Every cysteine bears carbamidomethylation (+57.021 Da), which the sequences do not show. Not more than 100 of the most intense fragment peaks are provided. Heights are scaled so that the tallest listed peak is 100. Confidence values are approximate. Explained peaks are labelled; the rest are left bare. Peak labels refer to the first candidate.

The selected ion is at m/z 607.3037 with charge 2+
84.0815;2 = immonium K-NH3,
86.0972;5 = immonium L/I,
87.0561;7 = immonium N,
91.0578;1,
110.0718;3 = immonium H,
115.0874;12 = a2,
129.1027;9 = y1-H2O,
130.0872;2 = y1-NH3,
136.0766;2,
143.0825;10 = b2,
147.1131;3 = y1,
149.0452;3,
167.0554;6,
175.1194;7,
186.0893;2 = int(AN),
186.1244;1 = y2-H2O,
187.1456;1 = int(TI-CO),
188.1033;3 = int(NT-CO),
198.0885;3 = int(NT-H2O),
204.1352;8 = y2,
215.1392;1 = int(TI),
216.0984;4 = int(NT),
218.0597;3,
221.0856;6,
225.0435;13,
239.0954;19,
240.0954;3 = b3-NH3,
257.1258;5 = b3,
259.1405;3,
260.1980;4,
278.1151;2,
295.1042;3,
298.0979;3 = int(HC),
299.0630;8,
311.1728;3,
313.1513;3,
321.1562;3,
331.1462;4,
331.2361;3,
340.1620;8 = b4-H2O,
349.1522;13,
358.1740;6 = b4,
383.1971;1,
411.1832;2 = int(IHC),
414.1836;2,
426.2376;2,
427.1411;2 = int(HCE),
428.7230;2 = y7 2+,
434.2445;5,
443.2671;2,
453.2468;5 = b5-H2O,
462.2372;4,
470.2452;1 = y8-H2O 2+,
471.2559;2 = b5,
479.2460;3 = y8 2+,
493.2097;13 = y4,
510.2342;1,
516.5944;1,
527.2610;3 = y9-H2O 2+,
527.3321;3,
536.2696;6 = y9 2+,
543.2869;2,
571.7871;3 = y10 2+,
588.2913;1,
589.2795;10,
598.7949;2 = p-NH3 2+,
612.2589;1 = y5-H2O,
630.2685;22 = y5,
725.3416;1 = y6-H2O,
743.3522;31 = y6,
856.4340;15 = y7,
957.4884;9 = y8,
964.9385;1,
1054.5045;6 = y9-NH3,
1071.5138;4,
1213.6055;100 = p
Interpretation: AANTIIHCEGK - confident
PTMs: only the fixed ones | Calculated monoisotopic mass: 1212.5921 Da | Explained intensity: 69% | Bonds covered: 9 of 10 | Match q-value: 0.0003 | Order not shown by the fragments: C8-E9

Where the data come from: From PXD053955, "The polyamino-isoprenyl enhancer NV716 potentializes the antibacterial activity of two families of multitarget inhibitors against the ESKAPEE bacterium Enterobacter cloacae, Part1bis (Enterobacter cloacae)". Organism: Enterobacter cloacae. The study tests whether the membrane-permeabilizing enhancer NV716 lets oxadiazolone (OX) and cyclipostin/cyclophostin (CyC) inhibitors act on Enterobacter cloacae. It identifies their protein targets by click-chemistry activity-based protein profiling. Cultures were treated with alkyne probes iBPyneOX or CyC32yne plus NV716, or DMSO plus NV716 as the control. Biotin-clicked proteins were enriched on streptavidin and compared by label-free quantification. Conditions of this sample: strain: ATCC 23355; material: cell lysate; extract: streptavidin enrichment of click-labelled proteins. Enzymatic digestion was performed using trypsin. For these measurements the instrument was Q Exactive Plus. Fragment m/z values are singly charged equivalents where a charge could be assigned, and as recorded otherwise.